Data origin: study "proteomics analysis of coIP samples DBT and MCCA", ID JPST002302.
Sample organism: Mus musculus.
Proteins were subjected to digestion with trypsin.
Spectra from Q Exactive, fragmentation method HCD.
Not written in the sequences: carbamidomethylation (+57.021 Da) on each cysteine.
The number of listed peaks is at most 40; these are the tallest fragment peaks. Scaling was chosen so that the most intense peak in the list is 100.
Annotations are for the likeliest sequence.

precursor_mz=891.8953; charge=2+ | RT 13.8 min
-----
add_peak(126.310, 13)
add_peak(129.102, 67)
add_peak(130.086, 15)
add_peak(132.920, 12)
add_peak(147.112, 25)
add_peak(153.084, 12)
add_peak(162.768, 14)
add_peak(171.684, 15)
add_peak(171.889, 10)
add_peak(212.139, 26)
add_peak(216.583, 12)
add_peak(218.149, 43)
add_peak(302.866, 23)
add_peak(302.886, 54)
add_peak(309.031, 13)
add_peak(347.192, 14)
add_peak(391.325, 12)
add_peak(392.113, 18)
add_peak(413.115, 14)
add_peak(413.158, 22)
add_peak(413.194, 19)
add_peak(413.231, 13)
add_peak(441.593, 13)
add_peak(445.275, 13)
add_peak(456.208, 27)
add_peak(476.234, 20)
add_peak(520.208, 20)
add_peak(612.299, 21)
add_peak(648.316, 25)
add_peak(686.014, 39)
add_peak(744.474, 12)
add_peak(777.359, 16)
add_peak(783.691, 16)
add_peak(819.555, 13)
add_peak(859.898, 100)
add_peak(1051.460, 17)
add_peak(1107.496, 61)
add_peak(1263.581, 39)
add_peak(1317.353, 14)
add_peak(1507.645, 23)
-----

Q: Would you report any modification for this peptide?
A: Yes. Modification(s): oxidation on M2.

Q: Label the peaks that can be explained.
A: 147.112 [y_1 +K]; 218.149 [y_2 +A]; 347.192 [y_3 +E]; 476.234 [y_4 +E]; 648.316 [y_6 +TA]; 777.359 [y_7 +E]; 1107.496 [y_10 +GCL]; 1263.581 [y_12 +GV]; 1507.645 [y_14 +ED]; 520.208 [b_4]; 129.102 [y_1-H2O]; 130.086 [y_1-NH3]; 212.139 [b_2-CH4SO]; 456.208 [b_4-CH4SO]; 612.299 [b_6-CH4SO]; 859.898 [precursor-CH4SO(2+)]; 392.113 [internal-M(ox)ED]

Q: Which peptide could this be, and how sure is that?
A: KM(ox)EDGVGCLETAEEAK
Match probability: 99%

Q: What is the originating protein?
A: Myosin-9 (Myh9, Q8VDD5), residues 1372 to 1387.